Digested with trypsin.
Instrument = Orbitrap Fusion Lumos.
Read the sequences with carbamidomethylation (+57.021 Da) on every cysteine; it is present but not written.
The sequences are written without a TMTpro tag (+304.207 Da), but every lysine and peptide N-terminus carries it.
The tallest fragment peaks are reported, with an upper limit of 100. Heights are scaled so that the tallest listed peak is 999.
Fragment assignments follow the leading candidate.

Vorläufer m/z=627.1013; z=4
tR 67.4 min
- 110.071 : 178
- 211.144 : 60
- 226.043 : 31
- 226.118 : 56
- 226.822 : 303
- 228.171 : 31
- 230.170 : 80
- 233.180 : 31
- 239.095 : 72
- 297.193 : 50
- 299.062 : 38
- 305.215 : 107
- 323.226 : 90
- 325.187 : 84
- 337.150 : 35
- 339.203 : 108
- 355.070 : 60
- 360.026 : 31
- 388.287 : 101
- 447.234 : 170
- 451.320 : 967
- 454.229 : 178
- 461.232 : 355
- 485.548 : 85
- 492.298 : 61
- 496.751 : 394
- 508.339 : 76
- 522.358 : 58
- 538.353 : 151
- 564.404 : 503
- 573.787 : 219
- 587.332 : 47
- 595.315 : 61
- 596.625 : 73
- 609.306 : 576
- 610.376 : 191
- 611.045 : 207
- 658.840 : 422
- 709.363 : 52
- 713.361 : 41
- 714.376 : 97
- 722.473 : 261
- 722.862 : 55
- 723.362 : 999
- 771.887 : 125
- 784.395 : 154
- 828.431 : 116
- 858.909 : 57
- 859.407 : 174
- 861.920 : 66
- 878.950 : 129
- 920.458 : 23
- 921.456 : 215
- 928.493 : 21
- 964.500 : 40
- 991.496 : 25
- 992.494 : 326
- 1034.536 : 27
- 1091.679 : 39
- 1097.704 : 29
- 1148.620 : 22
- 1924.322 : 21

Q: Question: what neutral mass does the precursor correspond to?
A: Result 2504.376 Da; calc: (m/z − 1.00728) × 4.

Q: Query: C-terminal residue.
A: Lysine, K.

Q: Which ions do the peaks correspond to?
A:
451.320,y1
564.404,y2
722.473,y4
713.361,b3
784.395,b4
921.456,b5
461.232,b5^2+
992.494,b6
496.751,b6^2+
573.787,b8^2+
609.306,b9^2+
658.840,b10^2+
723.362,b11^2+
771.887,b12^2+
828.431,b13^2+
964.500,a6
211.144,PL internal
226.118,APG internal
325.187,PGAV internal
339.203,PLQ internal
454.229,PGAVE internal
110.071,immonium H
305.215,whole tag

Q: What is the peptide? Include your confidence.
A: TFCAHAPGAVEPLQSAIK, 99%